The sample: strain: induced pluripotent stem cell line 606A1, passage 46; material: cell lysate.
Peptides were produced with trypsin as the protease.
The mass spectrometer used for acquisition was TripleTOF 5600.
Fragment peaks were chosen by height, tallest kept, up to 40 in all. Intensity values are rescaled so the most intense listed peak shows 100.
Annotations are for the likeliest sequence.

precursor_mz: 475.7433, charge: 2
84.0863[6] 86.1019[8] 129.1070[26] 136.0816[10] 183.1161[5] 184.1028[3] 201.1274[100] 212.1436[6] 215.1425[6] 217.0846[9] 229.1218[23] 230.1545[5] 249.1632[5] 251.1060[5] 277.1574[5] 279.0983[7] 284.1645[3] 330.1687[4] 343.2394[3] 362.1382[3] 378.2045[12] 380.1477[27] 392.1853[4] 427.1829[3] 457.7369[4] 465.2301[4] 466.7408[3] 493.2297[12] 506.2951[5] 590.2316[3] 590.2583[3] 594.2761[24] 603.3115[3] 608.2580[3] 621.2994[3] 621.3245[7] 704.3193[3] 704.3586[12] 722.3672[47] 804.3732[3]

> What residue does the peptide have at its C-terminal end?
K, lysine.

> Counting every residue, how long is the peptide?
Residue count: 8.

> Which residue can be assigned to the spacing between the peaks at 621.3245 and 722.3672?
Observed 101.0427, residue mass 101.0477, matched to threonine (T).

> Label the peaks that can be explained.
b2 (229.1218), y2-H2O (230.1545), b3 (330.1687), y3-H2O (343.2394), internal TME (362.1382), p-H2O++ (466.7408), b5 (590.2583), y5-H2O (603.3115), y5 (621.3245), y6-H2O (704.3586), y6 (722.3672), b7 (804.3732)

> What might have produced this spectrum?
EVTMELTK
Probability correct: 0.95

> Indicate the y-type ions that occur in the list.
y5 and y6.

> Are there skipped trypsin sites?
None.

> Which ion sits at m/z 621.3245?
m/z 621.3245 is assigned as y5, that is, the last 5 residues (MELTK), charge 1+.

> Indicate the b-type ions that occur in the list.
b2, b3, b5 and b7.